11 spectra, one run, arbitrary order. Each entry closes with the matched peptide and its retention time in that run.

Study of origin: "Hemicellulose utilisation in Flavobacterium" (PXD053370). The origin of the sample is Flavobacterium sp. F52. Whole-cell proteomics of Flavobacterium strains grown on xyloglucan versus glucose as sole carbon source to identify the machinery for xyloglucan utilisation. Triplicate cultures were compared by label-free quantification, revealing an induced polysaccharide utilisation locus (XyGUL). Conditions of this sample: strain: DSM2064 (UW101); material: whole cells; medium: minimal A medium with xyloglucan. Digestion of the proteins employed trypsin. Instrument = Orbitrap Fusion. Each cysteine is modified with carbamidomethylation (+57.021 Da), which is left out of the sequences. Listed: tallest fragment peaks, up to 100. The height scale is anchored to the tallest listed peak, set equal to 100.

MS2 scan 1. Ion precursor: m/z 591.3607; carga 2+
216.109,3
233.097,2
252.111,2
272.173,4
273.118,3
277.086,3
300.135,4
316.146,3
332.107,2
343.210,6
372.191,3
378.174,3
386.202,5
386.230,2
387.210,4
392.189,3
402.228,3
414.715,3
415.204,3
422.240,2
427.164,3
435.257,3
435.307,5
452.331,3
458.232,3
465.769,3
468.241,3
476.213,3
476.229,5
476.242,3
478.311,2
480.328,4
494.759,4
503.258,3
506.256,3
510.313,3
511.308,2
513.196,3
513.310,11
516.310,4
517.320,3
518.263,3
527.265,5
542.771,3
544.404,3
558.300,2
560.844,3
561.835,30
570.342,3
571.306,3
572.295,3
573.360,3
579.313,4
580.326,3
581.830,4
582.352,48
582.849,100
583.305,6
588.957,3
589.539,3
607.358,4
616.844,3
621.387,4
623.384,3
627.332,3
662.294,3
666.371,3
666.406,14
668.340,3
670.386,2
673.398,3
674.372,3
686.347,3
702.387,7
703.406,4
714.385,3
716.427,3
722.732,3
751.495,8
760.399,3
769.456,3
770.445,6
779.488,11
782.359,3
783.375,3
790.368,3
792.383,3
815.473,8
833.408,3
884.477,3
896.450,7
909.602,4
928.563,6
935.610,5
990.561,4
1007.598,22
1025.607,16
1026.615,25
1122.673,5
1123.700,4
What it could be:
  RPLLWILDR (confidence 99%)
Annotation: {"y2-17": 273.118, "y3-17": 386.202, "a4": 452.331, "b4": 480.328, "y8^2": 513.310, "y4": 516.310, "precursor-18^2": 582.352, "precursor-17^2": 582.849, "int PLLWI": 623.384, "b5": 666.406, "y5": 702.387, "a6": 751.495, "b6": 779.488, "y6": 815.473, "y7": 928.563, "b8-17": 990.561, "b8": 1007.598, "y8": 1025.607}
Another precursor seems to contribute: LWDVLVDPAR (2+, m/z 592.33): y3 343.210, y4 458.232, y6 670.386, y7 769.456, y8 884.477
RT: 40.0 min

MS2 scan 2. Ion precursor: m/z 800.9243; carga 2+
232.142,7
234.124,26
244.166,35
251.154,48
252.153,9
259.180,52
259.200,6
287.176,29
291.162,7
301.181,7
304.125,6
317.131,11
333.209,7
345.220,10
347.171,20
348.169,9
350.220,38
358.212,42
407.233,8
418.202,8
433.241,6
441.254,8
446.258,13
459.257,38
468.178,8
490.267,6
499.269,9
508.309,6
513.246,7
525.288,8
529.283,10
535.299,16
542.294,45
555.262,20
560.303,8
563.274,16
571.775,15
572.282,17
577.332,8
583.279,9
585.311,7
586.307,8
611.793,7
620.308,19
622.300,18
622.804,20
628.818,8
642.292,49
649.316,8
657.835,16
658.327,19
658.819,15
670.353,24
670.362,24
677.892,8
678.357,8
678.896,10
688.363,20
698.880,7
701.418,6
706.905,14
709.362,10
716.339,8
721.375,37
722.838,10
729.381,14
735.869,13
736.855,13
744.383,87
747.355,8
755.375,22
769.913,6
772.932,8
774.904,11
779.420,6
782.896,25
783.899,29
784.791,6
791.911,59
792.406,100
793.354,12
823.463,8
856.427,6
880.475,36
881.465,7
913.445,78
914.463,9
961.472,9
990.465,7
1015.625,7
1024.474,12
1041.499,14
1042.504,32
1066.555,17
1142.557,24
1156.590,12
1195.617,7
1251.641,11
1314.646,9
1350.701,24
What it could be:
  LHVGQWGTYITTPK (confidence 99%)
Annotation: {"y2": 244.166, "b2": 251.154, "y3": 345.220, "b3": 350.220, "b4": 407.233, "y4": 446.258, "b9-17^2": 513.246, "b5": 535.299, "b11-17^2": 620.308, "b11^2": 628.818, "b12-18^2": 670.353, "b6": 721.375, "y13-17^2": 735.869, "y13^2": 744.383, "precursor-18^2": 791.911, "precursor-17^2": 792.406, "y7": 823.463, "y8": 880.475, "b9": 1042.504, "y9": 1066.555, "y11": 1251.641, "y12": 1350.701}
RT: 31.2 min

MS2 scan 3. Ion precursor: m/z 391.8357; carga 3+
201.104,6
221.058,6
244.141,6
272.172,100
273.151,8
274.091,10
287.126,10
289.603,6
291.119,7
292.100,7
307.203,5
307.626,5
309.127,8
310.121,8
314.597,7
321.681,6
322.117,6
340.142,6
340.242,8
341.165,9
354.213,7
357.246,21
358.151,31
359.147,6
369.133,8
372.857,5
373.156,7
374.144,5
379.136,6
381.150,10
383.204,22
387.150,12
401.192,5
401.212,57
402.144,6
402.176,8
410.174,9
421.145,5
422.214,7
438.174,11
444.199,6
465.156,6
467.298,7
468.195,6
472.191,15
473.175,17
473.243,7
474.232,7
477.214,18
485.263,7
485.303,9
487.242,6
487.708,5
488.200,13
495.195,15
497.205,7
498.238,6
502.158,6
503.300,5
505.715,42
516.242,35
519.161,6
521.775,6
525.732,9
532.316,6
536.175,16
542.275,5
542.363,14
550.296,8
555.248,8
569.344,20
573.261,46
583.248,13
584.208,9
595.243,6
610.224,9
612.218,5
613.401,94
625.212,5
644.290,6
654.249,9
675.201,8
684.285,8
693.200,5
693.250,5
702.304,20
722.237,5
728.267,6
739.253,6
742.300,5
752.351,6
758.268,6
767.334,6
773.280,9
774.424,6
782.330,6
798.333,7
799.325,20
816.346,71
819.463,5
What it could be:
  YGHNEGDEPR (confidence 99%)
Annotation: {"y2": 272.172, "b3-18": 340.142, "b3": 358.151, "int HNE": 381.150, "y3-18": 383.204, "b7^2": 387.150, "y3": 401.212, "int GHNE": 438.174, "a4": 444.199, "y8-18^2": 468.195, "b4": 472.191, "y8^2": 477.214, "y9-17^2": 497.205, "y4-18": 498.238, "y9^2": 505.715, "y4": 516.242, "y5-18": 555.248, "y5": 573.261, "b5-17": 584.208, "y6-18": 684.285, "y6": 702.304, "b7": 773.280, "y7-18": 798.333, "y7-17": 799.325, "y7": 816.346}
RT: 9.9 min

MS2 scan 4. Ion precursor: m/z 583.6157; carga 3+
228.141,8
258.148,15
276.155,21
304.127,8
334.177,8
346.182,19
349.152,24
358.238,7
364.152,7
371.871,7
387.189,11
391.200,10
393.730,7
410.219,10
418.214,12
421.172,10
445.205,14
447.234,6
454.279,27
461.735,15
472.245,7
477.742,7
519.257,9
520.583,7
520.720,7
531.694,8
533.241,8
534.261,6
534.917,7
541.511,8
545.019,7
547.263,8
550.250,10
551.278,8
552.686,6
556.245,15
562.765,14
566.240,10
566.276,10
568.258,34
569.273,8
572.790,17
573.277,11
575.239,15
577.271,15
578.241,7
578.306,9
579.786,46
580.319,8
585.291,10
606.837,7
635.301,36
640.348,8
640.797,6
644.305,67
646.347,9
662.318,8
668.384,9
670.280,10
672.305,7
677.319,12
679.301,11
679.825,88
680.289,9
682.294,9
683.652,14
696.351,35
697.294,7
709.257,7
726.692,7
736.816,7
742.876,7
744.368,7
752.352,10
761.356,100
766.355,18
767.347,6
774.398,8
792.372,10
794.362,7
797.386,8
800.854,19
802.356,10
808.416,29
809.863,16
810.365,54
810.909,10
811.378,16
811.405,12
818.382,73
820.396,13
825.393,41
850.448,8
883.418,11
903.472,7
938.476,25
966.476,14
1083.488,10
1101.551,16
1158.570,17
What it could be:
  INYAEGYLEKYEEK (confidence 99%)
Annotation: {"y2-18": 258.148, "y2": 276.155, "int GYL": 334.177, "int NYA": 349.152, "int YAE": 364.152, "y3-18": 387.189, "b3": 391.200, "int YAEG": 421.172, "b4-17": 445.205, "y4-18": 550.250, "y8^2": 551.278, "y4": 568.258, "b5-18": 573.277, "y9^2": 579.786, "y10-18^2": 635.301, "y10^2": 644.305, "y11^2": 679.825, "y5": 696.351, "y12-18^2": 752.352, "y12^2": 761.356, "y13-17^2": 809.863, "b7": 811.378, "y13^2": 818.382, "y6": 825.393, "y7": 938.476, "y8": 1101.551, "y9": 1158.570}
RT: 29.9 min

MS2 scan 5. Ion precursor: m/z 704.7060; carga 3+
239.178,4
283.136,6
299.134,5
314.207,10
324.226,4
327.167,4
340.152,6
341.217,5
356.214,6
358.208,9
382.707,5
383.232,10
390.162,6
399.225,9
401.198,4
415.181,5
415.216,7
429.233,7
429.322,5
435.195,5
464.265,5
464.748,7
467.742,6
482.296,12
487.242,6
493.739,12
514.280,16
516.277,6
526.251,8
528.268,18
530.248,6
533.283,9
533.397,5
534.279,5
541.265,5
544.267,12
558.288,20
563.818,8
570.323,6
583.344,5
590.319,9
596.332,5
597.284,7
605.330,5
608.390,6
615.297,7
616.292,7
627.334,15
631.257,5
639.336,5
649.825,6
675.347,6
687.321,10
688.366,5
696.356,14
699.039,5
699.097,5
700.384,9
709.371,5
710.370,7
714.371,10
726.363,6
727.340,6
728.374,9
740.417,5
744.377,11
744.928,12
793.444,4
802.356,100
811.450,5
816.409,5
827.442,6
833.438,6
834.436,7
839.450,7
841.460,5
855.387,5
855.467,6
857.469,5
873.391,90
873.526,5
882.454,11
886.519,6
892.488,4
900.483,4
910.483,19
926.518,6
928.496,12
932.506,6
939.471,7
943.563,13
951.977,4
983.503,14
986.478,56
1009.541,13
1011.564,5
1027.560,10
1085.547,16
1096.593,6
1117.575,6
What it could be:
  SILSVEDLAVVIADEAENPK (confidence 99%)
Annotation: {"b3": 314.207, "y3": 358.208, "b4-18": 383.232, "int DLAV": 399.225, "int LSVE": 429.233, "b5-18": 482.296, "y9^2": 493.739, "y5-17": 541.265, "y5": 558.288, "b7-18": 726.363, "b7": 744.377, "y7": 802.356, "b8-18": 839.450, "y8-18": 855.387, "b8": 857.469, "y8": 873.391, "b9-18": 910.483, "b9": 928.496, "y9": 986.478, "b10": 1027.560, "y10": 1085.547}
RT: 46.3 min

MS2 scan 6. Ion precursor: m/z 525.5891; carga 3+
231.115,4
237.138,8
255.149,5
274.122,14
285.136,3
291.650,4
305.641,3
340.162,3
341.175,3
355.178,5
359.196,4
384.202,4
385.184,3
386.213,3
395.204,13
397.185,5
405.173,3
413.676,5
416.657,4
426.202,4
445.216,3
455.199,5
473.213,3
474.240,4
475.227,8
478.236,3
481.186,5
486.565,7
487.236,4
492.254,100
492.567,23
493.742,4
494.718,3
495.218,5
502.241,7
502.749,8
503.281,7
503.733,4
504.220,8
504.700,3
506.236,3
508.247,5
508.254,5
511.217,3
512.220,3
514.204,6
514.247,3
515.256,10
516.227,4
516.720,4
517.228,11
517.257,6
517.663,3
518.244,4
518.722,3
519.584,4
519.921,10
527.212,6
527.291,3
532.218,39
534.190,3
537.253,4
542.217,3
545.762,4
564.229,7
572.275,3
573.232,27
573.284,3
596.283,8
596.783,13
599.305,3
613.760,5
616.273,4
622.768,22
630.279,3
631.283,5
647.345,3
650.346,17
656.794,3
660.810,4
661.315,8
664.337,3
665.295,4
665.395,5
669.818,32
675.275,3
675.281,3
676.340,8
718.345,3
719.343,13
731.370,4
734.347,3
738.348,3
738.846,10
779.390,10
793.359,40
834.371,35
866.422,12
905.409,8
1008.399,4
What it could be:
  VHFTSHSEFGDLAK (confidence 99%)
Annotation: {"b3": 384.202, "int HFTS": 473.213, "y13^3": 492.567, "y9^2": 502.241, "y5": 503.281, "precursor-18^3": 519.584, "y10^2": 545.762, "b5": 572.275, "y11^2": 596.283, "b11-18^2": 613.760, "b11^2": 622.768, "y6": 650.346, "y12-18^2": 660.810, "y12^2": 669.818, "y13^2": 738.348, "y7": 779.390, "y8": 866.422}
RT: 21.3 min

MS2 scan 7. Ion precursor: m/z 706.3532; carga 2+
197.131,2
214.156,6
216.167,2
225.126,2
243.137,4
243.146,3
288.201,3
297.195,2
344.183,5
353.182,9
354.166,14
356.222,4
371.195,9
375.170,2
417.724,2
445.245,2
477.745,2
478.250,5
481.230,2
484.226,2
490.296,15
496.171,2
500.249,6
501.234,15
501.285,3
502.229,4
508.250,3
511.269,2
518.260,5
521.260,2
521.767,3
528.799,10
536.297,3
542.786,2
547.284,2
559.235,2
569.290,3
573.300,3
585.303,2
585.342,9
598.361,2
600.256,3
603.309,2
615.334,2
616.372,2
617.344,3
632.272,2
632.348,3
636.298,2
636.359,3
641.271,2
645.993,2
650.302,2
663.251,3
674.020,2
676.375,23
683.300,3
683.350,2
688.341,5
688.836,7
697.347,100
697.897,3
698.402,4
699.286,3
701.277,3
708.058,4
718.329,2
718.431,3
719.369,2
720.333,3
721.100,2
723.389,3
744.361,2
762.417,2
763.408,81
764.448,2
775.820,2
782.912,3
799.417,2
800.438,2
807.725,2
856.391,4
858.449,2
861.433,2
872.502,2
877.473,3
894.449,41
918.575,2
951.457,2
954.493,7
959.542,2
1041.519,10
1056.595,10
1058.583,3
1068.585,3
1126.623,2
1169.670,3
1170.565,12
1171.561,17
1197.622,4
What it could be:
  QIEFMSWTTLR (confidence 99%)
Annotation: {"a2": 214.156, "b2-17": 225.126, "y2": 288.201, "b3-18": 353.182, "b3-17": 354.166, "b3": 371.195, "y4": 490.296, "b4-18": 500.249, "b4-17": 501.234, "b4": 518.260, "y8^2": 521.260, "b5-17": 632.272, "y5": 676.375, "precursor-18^2": 697.347, "b6-18": 718.329, "y6": 763.408, "y7": 894.449, "y8": 1041.519, "y9": 1170.565}
Another precursor seems to contribute: LELPSGVEVEIKV (2+, m/z 706.40): y8 872.502, y9 959.542, y10 1056.595, y11 1169.670
RT: 41.8 min

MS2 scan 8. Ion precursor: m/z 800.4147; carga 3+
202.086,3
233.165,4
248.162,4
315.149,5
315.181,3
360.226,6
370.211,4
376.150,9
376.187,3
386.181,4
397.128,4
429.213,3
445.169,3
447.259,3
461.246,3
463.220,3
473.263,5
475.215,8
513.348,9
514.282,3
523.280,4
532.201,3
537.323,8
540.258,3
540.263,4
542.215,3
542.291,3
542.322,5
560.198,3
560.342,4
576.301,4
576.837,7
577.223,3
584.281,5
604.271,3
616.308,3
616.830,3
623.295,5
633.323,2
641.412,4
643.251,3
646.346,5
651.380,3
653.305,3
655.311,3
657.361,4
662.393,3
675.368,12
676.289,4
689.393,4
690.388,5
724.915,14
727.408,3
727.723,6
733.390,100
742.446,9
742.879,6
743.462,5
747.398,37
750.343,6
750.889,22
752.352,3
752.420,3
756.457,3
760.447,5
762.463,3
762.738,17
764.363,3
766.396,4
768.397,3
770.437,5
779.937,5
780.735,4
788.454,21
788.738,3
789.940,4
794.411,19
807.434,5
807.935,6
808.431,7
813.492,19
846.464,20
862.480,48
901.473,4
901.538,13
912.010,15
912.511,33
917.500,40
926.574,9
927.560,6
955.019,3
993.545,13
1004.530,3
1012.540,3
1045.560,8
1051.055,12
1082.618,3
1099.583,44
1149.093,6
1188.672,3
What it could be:
  NSPDYVFQFLDFLATQPIKR (confidence 99%)
Annotation: {"int PDY": 376.150, "int FLD": 376.187, "b4-17": 397.128, "int PDYV": 475.215, "y4": 513.348, "y9^2": 537.323, "b5-17": 560.198, "b5": 577.223, "y5": 641.412, "y11^2": 651.380, "b6": 676.289, "y12^2": 724.915, "y18^3": 733.390, "y6": 742.446, "int PDYVFQ": 750.343, "y13-18^2": 779.937, "precursor-18^3": 794.411, "y7": 813.492, "y14^2": 862.480, "y15^2": 912.010, "y15^2 isotope": 912.511, "y8": 926.574, "y16^2": 993.545, "y17^2": 1051.055, "y18^2": 1099.583, "y10": 1188.672}
RT: 47.0 min

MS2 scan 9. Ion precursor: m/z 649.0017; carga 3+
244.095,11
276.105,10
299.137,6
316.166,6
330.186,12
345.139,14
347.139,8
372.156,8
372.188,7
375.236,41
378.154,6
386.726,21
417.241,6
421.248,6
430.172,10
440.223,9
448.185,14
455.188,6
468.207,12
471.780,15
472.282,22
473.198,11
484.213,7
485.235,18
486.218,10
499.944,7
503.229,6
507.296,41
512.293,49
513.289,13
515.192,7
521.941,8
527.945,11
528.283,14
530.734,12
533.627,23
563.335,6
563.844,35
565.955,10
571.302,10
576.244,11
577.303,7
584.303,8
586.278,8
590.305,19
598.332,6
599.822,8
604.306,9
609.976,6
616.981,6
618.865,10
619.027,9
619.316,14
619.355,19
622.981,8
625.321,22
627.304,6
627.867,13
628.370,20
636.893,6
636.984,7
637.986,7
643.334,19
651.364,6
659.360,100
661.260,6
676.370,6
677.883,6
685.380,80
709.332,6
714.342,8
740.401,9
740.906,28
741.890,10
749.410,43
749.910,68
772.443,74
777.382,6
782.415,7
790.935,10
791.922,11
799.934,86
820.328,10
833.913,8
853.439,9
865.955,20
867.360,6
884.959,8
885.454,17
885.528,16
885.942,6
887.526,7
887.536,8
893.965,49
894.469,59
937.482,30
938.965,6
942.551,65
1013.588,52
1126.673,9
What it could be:
  ASGMTQDQLAGILFHSLR (confidence 99%)
Annotation: {"y5^2": 330.186, "int TQD": 345.139, "b4": 347.139, "y3": 375.236, "y6^2": 386.726, "b5-18": 430.172, "b5": 448.185, "y8^2": 471.780, "int TQDQ": 473.198, "int QDQL": 485.235, "y9^2": 507.296, "y4": 512.293, "y10^2": 563.844, "b6": 576.244, "y15^3": 577.303, "y11-18^2": 618.865, "y11-17^2": 619.355, "y17^3": 625.321, "y11^2": 627.867, "y5": 659.360, "y12-18^2": 676.370, "y12^2": 685.380, "y13-18^2": 740.401, "y13^2": 749.410, "y13^2 isotope": 749.910, "y6": 772.443, "y14-18^2": 790.935, "y14^2": 799.934, "y16-18^2": 884.959, "y16-17^2": 885.454, "y7": 885.528, "b17^2": 885.942, "y16^2": 893.965, "y16^2 isotope": 894.469, "y17^2": 937.482, "y8": 942.551, "y9": 1013.588, "y10": 1126.673}
RT: 42.3 min

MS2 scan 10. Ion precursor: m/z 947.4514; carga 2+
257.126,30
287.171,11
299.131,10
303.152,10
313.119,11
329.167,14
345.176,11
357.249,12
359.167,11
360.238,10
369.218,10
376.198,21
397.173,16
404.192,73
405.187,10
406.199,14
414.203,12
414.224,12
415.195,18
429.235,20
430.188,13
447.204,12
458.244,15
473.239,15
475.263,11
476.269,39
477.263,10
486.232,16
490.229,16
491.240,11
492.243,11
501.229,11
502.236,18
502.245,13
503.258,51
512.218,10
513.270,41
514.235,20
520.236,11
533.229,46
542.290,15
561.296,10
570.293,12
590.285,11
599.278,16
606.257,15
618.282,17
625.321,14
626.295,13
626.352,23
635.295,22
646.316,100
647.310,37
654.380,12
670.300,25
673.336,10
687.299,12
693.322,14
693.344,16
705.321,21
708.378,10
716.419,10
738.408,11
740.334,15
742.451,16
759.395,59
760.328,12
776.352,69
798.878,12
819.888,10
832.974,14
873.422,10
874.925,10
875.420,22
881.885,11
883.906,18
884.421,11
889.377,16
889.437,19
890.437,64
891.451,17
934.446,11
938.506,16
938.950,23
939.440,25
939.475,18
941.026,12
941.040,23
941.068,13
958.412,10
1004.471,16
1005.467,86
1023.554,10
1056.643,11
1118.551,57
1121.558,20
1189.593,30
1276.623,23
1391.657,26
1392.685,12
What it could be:
  GAQFVDSAIDMIIENDR (confidence 99%)
Annotation: {"b3": 257.126, "a4": 376.198, "b4": 404.192, "int IDMI": 473.239, "a5": 475.263, "b5-17": 486.232, "int QFVD": 490.229, "b5": 503.258, "y4": 533.229, "b6": 618.282, "y5": 646.316, "b7-18": 687.299, "b7": 705.321, "y6": 759.395, "b8": 776.352, "y7-17": 873.422, "y15-17^2": 874.925, "b9": 889.437, "y7": 890.437, "precursor-17^2": 938.950, "b10": 1004.471, "y8": 1005.467, "y9": 1118.551, "y10": 1189.593, "y11": 1276.623, "y12": 1391.657}
RT: 44.3 min

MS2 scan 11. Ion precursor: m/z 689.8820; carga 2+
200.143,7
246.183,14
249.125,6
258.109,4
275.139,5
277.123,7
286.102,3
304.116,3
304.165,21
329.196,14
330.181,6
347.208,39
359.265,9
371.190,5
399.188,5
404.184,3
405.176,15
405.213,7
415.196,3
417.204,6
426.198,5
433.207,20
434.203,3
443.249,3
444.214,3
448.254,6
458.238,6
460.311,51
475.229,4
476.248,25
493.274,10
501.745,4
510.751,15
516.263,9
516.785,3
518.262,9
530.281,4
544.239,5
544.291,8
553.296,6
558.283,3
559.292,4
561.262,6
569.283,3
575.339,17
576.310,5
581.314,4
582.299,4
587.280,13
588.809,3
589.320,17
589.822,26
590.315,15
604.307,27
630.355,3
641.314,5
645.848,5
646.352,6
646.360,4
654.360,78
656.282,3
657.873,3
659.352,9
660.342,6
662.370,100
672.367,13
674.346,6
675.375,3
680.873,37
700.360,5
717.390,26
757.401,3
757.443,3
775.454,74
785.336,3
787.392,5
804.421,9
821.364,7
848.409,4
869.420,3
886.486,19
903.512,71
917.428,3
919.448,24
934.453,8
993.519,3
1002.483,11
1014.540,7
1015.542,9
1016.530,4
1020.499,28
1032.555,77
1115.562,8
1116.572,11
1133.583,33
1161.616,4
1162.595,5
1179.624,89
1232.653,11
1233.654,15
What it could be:
  AKFEQLSDTLVK (confidence 99%)
Annotation: {"y2": 246.183, "int EQ": 258.109, "int SDT-18": 286.102, "int SDT": 304.116, "b3-18": 329.196, "b3-17": 330.181, "b3": 347.208, "y3": 359.265, "int EQL": 371.190, "int FEQ": 405.176, "int KFE": 405.213, "y8-18^2": 443.249, "a4": 448.254, "b4-18": 458.238, "y4": 460.311, "b4": 476.248, "b9-18^2": 501.745, "b9^2": 510.751, "y9^2": 516.785, "int FEQL": 518.262, "b10-18^2": 558.283, "y5": 575.339, "a5": 576.310, "y10-18^2": 581.314, "b5-17": 587.280, "y10^2": 590.315, "b5": 604.307, "y11-17^2": 645.848, "y11-17^2 isotope": 646.352, "y11^2": 654.360, "y6": 662.370, "precursor-18^2": 680.873, "b6-17": 700.360, "b6": 717.390, "y7-18": 757.443, "y7": 775.454, "b7-17": 787.392, "b7": 804.421, "y8-17": 886.486, "y8": 903.512, "b8": 919.448, "b9-18": 1002.483, "y9-18": 1014.540, "y9-18 isotope": 1015.542, "b9": 1020.499, "y9": 1032.555, "b10-18": 1115.562, "b10-18 isotope": 1116.572, "b10": 1133.583, "y10-18": 1161.616, "y10-17": 1162.595, "y10": 1179.624, "b11": 1232.653, "b11 isotope": 1233.654}
RT: 25.8 min